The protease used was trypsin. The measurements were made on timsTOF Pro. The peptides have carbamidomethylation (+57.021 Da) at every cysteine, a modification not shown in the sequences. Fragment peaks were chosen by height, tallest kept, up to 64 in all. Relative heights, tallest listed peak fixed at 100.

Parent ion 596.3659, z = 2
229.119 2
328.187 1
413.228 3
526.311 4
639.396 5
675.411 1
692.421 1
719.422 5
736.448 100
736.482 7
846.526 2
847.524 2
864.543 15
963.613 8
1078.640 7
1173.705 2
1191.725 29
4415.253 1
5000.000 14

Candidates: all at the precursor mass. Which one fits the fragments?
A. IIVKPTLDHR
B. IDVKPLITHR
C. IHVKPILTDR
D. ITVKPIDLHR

Select B (IDVKPLITHR).

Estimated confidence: 99%
Peak assignments: y3 413.228; y4 526.311; y5 639.396; y6 736.448; y7 864.543; y8 963.613; y9 1078.640; b2 229.119; b3 328.187; y6-NH3 719.422; y7-H2O 846.526; y7-NH3 847.524; precursor 1191.725